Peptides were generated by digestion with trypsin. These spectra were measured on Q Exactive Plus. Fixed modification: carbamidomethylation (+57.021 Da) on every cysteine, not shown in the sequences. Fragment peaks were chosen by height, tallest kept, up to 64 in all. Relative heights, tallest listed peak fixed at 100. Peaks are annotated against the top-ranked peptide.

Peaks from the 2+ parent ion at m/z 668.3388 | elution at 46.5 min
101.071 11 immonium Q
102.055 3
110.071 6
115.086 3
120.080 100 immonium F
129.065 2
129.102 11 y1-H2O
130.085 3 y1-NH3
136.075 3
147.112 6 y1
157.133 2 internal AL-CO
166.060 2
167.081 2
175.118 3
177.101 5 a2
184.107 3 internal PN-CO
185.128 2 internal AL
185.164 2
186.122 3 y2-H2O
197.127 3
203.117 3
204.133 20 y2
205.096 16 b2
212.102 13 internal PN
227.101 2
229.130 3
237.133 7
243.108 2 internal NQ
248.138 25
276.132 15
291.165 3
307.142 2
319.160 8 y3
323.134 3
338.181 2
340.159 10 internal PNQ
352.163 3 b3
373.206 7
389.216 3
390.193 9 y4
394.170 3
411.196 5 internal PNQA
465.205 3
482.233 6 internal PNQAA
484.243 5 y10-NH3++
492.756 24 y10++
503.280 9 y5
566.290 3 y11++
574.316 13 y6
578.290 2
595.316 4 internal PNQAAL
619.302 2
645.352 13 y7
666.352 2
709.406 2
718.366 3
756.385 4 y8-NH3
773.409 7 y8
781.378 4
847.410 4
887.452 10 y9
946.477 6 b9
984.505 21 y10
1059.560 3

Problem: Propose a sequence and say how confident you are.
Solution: FGFPNQAALADGK [0.99]

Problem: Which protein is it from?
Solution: Uncharacterized protein (PHATRDRAFT_47461, B7G3G2), residues 32 to 44.

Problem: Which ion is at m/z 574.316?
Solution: That peak, m/z 574.316, is y6: the last 6 residues (ALADGK), charge 1+.

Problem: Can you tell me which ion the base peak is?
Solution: Peak m/z 120.080 -> immonium F: the immonium ion of phenylalanine.